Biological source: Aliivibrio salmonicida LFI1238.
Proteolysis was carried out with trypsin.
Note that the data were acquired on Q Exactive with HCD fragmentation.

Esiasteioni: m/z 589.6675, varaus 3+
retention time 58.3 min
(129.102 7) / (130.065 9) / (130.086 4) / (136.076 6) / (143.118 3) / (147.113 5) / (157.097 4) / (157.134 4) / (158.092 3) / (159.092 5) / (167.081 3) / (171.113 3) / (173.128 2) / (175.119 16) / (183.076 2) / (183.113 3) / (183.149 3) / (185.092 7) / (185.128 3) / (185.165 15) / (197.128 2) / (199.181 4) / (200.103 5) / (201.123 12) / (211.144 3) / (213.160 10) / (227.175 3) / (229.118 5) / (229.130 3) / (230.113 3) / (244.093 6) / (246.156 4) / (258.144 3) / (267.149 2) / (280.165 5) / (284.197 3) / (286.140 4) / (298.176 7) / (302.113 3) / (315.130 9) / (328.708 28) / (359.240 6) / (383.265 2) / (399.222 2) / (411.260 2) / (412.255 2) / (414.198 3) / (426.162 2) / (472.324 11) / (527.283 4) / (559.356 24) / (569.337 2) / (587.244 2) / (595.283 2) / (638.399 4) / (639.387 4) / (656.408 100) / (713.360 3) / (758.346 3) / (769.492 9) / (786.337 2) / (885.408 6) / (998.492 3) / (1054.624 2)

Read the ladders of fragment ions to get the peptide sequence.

The precursor ion (m/z 589.6675, charge 3+) has a neutral mass of 1765.981 Da.

y series, reading in from the C-terminus, initial value water plus a proton (19.018):
y1 175.119: +156.101 = R
y2 246.156: +71.037 = A
y3 359.240: +113.084 = L/I
y4 472.324: +113.084 = L/I
y5 559.356: +87.032 = S
y6 656.408: +97.052 = P
y7 769.492: +113.084 = L/I
y? 1054.624: +285.132 = a gap that could be E + R, or V + W
Last y -> MH+ (whole peptide): 712.36 = a stretch that the mass alone does not identify

The b ions, taken from the N-terminus, build up from a proton (1.007):
b2 213.160: +212.153 = a gap that could be L/I + V
b3 284.197: +71.037 = A
b4 412.255: +128.058 = Q
b5 527.283: +115.028 = D
b6 713.360: +186.077 = W
b8 885.408: +172.048 = a gap that could be D + G
b9 998.492: +113.084 = L/I

These steps get as far as [gap 212.153]AQDW[gap 172.048]LLPSLLAR, leaving the gaps open. I and L are not distinguished.

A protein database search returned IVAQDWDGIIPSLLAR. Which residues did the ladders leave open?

212.153: IV, 212.152 by calculation
172.048: DG, 172.048 by calculation
Its calculated mass is 1765.973 Da, and the precursor gives 1765.981.

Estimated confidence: 99%
Fragment assignments: 175.119 is y1+ +R | 246.156 is y2+ +A | 359.240 is y3+ +L | 472.324 is y4+ +L | 559.356 is y5+ +S | 656.408 is y6+ +P | 328.708 is y6++ | 769.492 is y7+ +I | 1054.624 is y10+ +DGI | 213.160 is b2+ +IV | 284.197 is b3+ +A | 412.255 is b4+ +Q | 527.283 is b5+ +D | 713.360 is b6+ +W | 885.408 is b8+ +DG | 998.492 is b9+ +I | 158.092 is y1-NH3+ | 229.130 is y2-NH3+ | 638.399 is y6-H2O+ | 639.387 is y6-NH3+ | 185.165 is a2+ | 143.118 is internal VA-CO | 157.097 is internal PS-CO | 157.134 is internal LA-CO | 167.081 is internal PS-H2O | 171.113 is internal VA | 173.128 is internal SL-CO | 183.113 is internal SL-H2O | 183.149 is internal IP-CO | 185.092 is internal PS | 185.128 is internal LA | 199.181 is internal II-CO | 200.103 is internal AQ | 201.123 is internal SL | 211.144 is internal IP | 227.175 is internal II | 244.093 is internal QD | 280.165 is internal IPS-H2O | 286.140 is internal DGI | 298.176 is internal IPS | 302.113 is internal DW | 315.130 is internal AQD | 399.222 is internal DGII | 411.260 is internal IIPS | 414.198 is internal VAQD | 159.092 is Imm-W